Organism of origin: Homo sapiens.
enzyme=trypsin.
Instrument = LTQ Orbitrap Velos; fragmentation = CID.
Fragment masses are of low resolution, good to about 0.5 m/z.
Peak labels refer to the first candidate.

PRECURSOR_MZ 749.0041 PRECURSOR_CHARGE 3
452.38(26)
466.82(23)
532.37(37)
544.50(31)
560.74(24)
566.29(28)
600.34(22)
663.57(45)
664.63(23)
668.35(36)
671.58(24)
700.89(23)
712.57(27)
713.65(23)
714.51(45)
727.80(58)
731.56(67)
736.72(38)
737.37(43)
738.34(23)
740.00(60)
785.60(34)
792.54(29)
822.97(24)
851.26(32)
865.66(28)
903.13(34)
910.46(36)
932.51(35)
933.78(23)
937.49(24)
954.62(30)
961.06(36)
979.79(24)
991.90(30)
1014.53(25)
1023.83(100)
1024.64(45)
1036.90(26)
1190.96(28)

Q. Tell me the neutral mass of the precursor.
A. Subtract 1.00728 from the m/z and multiply the result by 3: 2243.990 Da.

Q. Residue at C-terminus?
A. Arginine, symbol R.

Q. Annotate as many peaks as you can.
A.
452.38: y(3) +YNR
714.51: y(5) +DM(ox)
785.60: y(6) +A
932.51: y(7) +M(ox)
466.82: y(7)²⁺
532.37: y(8)²⁺ +M
903.13: y(15)²⁺
1023.83: y(17)²⁺ +QL
712.57: b(7)
954.62: b(9) +LE
822.97: y(13)-H2O²⁺

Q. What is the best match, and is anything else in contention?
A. AQQLAAELEVEMM(ox)ADM(ox)YNR - very likely

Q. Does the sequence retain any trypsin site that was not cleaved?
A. It has none.

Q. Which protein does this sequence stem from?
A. Mitochondrial import inner membrane translocase subunit Tim10 (TIMM10, P62072), residues 6 to 24.